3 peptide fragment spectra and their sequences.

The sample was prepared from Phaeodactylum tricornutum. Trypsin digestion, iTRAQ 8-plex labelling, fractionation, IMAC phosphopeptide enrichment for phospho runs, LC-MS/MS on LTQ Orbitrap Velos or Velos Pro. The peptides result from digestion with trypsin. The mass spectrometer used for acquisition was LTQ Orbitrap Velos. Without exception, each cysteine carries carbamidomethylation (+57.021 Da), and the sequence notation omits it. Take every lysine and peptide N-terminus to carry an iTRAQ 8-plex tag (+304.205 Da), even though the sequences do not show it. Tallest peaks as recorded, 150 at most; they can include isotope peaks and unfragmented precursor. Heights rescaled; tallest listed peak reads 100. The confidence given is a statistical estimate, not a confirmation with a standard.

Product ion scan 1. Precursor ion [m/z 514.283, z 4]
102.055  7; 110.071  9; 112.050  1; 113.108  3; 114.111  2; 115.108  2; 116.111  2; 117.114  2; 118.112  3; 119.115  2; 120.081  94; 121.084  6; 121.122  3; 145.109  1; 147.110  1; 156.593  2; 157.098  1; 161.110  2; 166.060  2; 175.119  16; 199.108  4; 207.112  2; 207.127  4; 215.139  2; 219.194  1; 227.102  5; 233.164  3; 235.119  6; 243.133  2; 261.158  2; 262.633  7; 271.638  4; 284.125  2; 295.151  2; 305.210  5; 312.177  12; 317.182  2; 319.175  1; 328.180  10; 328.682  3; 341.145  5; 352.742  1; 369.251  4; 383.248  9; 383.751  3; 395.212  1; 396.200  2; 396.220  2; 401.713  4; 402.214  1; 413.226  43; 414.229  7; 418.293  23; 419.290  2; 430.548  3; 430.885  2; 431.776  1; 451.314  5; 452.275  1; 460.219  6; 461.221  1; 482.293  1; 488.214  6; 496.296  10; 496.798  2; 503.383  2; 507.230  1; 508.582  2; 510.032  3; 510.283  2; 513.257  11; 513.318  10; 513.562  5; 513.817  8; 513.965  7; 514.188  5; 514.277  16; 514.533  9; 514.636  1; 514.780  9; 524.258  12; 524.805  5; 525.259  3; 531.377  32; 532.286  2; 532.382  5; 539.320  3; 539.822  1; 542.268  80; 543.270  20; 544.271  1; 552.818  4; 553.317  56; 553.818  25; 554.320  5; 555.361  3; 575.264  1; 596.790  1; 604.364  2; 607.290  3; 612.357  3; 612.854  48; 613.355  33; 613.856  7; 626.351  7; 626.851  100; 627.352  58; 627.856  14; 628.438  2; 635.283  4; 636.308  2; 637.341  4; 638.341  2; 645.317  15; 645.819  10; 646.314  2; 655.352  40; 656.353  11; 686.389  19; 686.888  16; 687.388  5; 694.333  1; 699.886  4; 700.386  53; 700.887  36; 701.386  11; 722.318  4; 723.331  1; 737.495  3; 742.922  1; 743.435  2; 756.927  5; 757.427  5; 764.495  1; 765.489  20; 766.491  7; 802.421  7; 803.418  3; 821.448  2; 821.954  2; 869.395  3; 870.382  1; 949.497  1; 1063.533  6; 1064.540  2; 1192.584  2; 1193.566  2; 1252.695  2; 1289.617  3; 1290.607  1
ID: LIPHPEGGFFLETHR, near certain, 99%
Identified fragments:
626.851  b9++
542.268  y4
627.352  b9++ isotope
553.317  b8++
700.386  b10++
413.226  y3
655.352  y5
700.887  b10++ isotope
531.377  b2
553.818  b8++ isotope
418.293  b1
543.270  y4 isotope
765.489  b4
175.119  y1
645.317  y11++
627.856  b9++ 2nd isotope
524.258  y4-H2O
312.177  y2
656.353  y5 isotope
701.386  b10++ 2nd isotope
645.819  y11++ isotope
496.296  b6++
328.180  y5++
110.071  imm. H
383.248  b4++
262.633  y4-H2O++
802.421  y6
102.055  imm. E
414.229  y3 isotope
766.491  b4 isotope
235.119  internal-PH
1063.533  y9
488.214  internal-PEGGF
532.382  b2 isotope
524.805  b7++
757.427  b11++ isotope
554.320  b8++ 2nd isotope
227.102  internal-PE
756.927  b11++
341.145  internal-PEGG
305.210  cleaved tag
271.638  y4++
637.341  y5-H2O
635.283  internal-PEGGFF
199.108  internal-PE-CO
401.713  y6++
525.259  y4-H2O isotope
803.418  y6 isotope
328.682  y5++ isotope
737.495  a4
383.751  b4++ isotope
430.548  y11+++
118.112  reporter
233.164  internal-FL-CO
113.108  reporter
121.122  reporter
510.032  parent-NH3++++
1289.617  y11
116.111  reporter
117.114  reporter
628.438  b3
430.885  y11+++ isotope
284.125  internal-PEG
156.593  y2++
496.798  b6++ isotope
207.112  y3++
1064.540  y9 isotope
114.111  reporter
636.308  y11-H2O++
1192.584  y10
396.200  y3-NH3
115.108  reporter
215.139  internal-LE-CO
821.954  b12++ isotope
638.341  y5-H2O isotope
821.448  b12++
295.151  y2-NH3
119.115  reporter
1252.695  b9
510.283  parent-NH3++++ isotope
508.582  y13+++
243.133  internal-LE
261.158  internal-FL
503.383  a2
596.790  y10++
544.271  y4 2nd isotope
949.497  y7
395.212  y3-H2O
319.175  y5-H2O++
431.776  b5++
402.214  y6++ isotope

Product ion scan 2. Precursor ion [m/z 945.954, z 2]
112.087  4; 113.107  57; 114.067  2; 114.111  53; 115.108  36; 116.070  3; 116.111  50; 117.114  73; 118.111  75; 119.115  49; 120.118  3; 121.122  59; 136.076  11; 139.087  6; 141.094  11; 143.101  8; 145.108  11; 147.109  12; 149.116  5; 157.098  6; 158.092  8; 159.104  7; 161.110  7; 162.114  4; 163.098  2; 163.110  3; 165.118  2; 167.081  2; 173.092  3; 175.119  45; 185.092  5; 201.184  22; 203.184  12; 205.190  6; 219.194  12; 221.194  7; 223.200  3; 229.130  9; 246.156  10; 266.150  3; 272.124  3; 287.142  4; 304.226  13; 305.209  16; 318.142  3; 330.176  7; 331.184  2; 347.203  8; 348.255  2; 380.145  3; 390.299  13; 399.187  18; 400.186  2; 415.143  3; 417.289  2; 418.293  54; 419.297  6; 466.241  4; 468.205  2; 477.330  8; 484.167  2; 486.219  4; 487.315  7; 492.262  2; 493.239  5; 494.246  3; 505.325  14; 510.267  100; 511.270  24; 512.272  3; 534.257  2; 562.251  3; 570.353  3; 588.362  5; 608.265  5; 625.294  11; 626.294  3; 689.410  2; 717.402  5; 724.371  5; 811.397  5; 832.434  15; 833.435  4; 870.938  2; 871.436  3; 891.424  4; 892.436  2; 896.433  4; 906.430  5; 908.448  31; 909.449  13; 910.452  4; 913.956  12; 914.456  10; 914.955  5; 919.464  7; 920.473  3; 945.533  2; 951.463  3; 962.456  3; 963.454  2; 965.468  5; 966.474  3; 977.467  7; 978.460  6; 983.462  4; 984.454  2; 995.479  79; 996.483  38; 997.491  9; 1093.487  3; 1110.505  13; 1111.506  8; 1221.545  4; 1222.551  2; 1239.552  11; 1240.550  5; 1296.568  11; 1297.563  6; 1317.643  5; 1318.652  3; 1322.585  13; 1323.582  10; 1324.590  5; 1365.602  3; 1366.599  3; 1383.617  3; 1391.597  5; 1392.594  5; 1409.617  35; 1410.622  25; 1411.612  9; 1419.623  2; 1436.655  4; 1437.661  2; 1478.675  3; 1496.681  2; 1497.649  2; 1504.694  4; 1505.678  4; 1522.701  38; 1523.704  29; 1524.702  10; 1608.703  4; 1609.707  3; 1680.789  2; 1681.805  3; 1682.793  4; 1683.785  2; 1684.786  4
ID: LSM[Oxidation]EDSPSVDYTAR, near certain, 99%
Identified fragments:
510.267  y4
995.479  y9
118.111  reporter
117.114  reporter
121.122  reporter
113.107  reporter
418.293  b1
114.111  reporter
116.111  reporter
119.115  reporter
175.119  y1
996.483  y9 isotope
115.108  reporter
1409.617  y13-CH4SO
908.448  y8
1410.622  y13-CH4SO isotope
511.270  y4 isotope
399.187  internal-PSVD
832.434  b5-CH4SO
505.325  b2
1110.505  y10
390.299  a1
1322.585  y12-CH4SO
909.449  y8 isotope
913.956  parent-CH4SO++
136.076  imm. Y
1239.552  y11
625.294  y5
914.456  parent-CH4SO++ isotope
246.156  y2
1323.582  y12-CH4SO isotope
229.130  y2-NH3
997.491  y9 2nd isotope
347.203  y3
158.092  y1-NH3
1111.506  y10 isotope
477.330  a2
919.464  b6-CH4SO
330.176  y3-NH3
487.315  b2-H2O
977.467  y9-H2O
419.297  b1 isotope
157.098  internal-SP-CO
588.362  b3-CH4SO
185.092  internal-SP
1324.590  y12-CH4SO 2nd isotope
1240.550  y11 isotope
493.239  y4-NH3
811.397  y7
1317.643  b10-CH4SO
608.265  y5-NH3
914.955  parent-CH4SO++ 2nd isotope
891.424  y8-NH3
833.435  b5-CH4SO isotope
112.087  imm. R-NH3
910.452  y8 2nd isotope
983.462  b6
1221.545  y11-H2O
896.433  b5
173.092  internal-TA
120.118  reporter
512.272  y4 2nd isotope
920.473  b6-CH4SO isotope
494.246  y4-NH3 isotope
380.145  internal-DYT
1318.652  b10-CH4SO isotope
562.251  internal-PSVDY
272.124  internal-SPS
1093.487  y10-NH3
626.294  y5 isotope
1222.551  y11-H2O isotope
167.081  internal-SP-H2O

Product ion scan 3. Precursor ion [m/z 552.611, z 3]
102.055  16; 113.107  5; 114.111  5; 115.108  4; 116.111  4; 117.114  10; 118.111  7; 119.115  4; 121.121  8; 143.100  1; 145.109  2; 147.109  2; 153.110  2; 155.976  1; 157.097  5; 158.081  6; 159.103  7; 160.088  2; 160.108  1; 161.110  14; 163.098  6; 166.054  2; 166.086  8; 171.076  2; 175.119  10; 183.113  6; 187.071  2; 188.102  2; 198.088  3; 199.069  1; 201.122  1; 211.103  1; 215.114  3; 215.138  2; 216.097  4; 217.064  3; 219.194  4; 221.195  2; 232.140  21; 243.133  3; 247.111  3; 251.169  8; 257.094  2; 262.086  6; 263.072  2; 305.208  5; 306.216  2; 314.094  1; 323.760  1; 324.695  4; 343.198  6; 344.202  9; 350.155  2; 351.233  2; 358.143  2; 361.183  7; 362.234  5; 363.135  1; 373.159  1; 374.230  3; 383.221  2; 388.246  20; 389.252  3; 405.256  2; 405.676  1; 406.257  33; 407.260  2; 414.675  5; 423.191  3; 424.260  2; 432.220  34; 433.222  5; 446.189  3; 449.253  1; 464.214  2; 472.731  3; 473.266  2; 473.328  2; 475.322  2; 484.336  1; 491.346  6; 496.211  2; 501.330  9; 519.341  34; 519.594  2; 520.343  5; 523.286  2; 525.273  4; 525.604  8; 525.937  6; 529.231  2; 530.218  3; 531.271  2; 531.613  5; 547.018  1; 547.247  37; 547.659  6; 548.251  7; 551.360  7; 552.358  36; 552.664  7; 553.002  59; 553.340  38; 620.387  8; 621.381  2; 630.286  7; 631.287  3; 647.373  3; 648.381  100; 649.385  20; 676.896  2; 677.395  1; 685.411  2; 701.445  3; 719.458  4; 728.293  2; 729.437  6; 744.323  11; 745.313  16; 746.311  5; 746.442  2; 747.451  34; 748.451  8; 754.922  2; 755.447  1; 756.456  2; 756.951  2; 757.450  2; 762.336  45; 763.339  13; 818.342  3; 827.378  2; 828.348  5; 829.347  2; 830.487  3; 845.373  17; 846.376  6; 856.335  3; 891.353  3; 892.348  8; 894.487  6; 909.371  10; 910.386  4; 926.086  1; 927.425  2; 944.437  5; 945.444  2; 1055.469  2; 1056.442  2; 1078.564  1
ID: TIEVM[Oxidation]NTDAEGR, near certain, 99%
Identified fragments:
648.381  b3
762.336  y7
547.247  y5
519.341  b2
432.220  y4
747.451  b4
406.257  b1
232.140  y2
649.385  b3 isotope
845.373  y8-CH4SO
745.313  y7-NH3
102.055  imm. E
763.339  y7 isotope
744.323  y7-H2O
175.119  y1
909.371  y8
117.114  reporter
501.330  b2-H2O
121.121  reporter
620.387  a3
892.348  y8-NH3
748.451  b4 isotope
118.111  reporter
630.286  y6-H2O
361.183  y3
548.251  y5 isotope
846.376  y8-CH4SO isotope
894.487  b5
262.086  internal-M[Oxidation]N
729.437  b4-H2O
491.346  a2
433.222  y4 isotope
113.107  reporter
114.111  reporter
944.437  y9-CH4SO
520.343  b2 isotope
746.311  y7-NH3 isotope
119.115  reporter
216.097  internal-NT
115.108  reporter
116.111  reporter
719.458  a4
830.487  b5-CH4SO
446.189  y8-H2O++
891.353  y8-H2O
530.218  y5-NH3
198.088  internal-NT-H2O
215.114  y2-NH3
243.133  internal-IE
247.111  internal-VM[Oxidation]
631.287  y6-H2O isotope
945.444  y9-CH4SO isotope
215.138  internal-IE-CO
188.102  internal-NT-CO
187.071  internal-DA
496.211  y9-NH3++
407.260  b1 isotope
529.231  y5-H2O
363.135  internal-M[Oxidation]NT
373.159  y7-NH3++